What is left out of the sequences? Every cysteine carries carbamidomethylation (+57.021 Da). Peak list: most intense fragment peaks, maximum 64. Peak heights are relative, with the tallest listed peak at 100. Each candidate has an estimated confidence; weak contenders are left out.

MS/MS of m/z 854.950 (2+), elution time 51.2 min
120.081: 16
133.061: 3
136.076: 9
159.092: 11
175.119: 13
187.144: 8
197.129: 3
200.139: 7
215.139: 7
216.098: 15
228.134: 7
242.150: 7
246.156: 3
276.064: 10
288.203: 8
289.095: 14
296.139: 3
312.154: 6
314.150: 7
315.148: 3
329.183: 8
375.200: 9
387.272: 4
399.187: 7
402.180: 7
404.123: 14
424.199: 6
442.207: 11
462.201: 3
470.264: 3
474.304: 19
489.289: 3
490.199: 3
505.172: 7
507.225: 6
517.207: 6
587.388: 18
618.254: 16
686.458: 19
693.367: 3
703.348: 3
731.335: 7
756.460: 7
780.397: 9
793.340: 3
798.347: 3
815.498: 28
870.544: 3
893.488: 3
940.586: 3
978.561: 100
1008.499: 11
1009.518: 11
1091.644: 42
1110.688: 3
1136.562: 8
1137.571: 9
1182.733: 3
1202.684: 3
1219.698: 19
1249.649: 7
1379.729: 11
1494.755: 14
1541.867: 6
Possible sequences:
* LTDCQIYEVLSVIR [99%]
Elemental formula: C75H125N19O24S | Calculated mass: 1707.8866 Da | Bonds covered: 12 of 13 | Source protein: Dihydropyrimidinase-related protein 2 (DPYSL2, Q16555) | Protein positions: 176-189 | Species: Homo sapiens | Measured neutral mass: 1707.885 Da | Stretches of unproven order: L1-T2
Peak labels:
175.12  y1 +R
288.20  y2 +I
387.27  y3 +V
474.30  y4 +S
587.39  y5 +L
686.46  y6 +V
815.50  y7 +E
978.56  y8 +Y
1091.64  y9 +I
1219.70  y10 +Q
1379.73  y11 +C
1494.76  y12 +D
215.14  b2 +LT
490.20  b4 +DC
618.25  b5 +Q
731.34  b6 +I
1202.68  y10-NH3
197.13  b2-H2O
312.15  b3-H2O
187.14  a2
462.20  a4
703.35  a6
242.15  internal-QI
276.06  internal-DC
289.10  internal-CQ
402.18  internal-CQI
404.12  internal-DCQ
505.17  internal-TDCQ
517.21  internal-DCQI
136.08  imm. Y

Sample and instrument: Sampled organism(s): Homo sapiens. Recorded for this sample: run type: fraction series; strain: Hep3B; material: cells; health: hepatocellular carcinoma; method: Q Exactive, data-dependent LC-MS/MS; fraction: fraction 15. The peptide ions were fragmented by HCD.